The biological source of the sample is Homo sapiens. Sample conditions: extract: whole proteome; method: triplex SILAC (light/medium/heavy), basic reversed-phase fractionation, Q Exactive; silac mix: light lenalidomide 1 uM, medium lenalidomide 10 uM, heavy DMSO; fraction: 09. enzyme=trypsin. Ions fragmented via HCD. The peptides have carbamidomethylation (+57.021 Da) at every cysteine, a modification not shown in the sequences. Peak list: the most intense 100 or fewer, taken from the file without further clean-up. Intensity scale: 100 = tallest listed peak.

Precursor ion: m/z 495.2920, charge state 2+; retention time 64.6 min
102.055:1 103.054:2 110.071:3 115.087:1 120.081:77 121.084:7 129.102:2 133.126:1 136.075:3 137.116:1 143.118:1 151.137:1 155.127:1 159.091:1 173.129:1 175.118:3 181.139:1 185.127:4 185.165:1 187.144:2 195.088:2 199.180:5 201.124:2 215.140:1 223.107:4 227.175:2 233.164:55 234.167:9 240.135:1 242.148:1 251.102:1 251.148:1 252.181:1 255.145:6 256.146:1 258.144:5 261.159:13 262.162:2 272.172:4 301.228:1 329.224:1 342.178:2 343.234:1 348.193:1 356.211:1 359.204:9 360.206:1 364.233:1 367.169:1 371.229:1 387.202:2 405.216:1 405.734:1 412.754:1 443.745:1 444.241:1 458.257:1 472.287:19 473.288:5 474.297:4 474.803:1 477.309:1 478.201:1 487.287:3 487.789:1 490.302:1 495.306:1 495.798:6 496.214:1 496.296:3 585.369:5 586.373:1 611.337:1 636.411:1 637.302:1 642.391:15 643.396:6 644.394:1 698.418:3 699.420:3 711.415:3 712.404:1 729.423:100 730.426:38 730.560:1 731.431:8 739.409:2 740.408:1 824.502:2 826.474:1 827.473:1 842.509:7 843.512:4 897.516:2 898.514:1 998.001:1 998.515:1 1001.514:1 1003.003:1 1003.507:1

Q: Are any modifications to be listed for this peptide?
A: No, none.

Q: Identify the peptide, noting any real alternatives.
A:
* FLSGLLSPR | 99%

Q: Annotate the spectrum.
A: imm. F at 120.081 | imm. F 13C at 121.084 | internal-LS-CO at 173.129 | y1 at 175.118 | internal-LL-CO at 199.180 | internal-LS at 201.124 | internal-LL at 227.175 | a2 at 233.164 | a2 13C at 234.167 | internal-LSG-H2O at 240.135 | y2-NH3 at 255.145 | y2-NH3 13C at 256.146 | internal-LSG at 258.144 | b2 at 261.159 | b2 13C at 262.162 | y2 at 272.172 | y3-NH3 at 342.178 | b3 at 348.193 | y7-H2O²⁺ at 356.211 | y3 at 359.204 | y3 13C at 360.206 | internal-LSGL at 371.229 | b4-H2O at 387.202 | b4 at 405.216 | y8-H2O²⁺ at 412.754 | y4 at 472.287 | y4 13C at 473.288 | y5 at 585.369 | y5 13C at 586.373 | y6 at 642.391 | y6 13C at 643.396 | y6 13C2 at 644.394 | y7-H2O at 711.415 | y7-NH3 at 712.404 | y7 at 729.423 | y7 13C at 730.426 | y7 13C2 at 731.431 | y8-H2O at 824.502 | y8 at 842.509 | y8 13C at 843.512

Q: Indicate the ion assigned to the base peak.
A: At m/z 729.423: y7, corresponding to the last 7 residues (SGLLSPR), charge 1+.

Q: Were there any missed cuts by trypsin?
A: None present.

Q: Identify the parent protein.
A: NLR family CARD domain-containing protein 3 (NLRC3, Q7RTR2), residues 516 to 524.

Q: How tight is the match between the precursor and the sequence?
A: Calc. m/z 495.2926, error -1.1 ppm.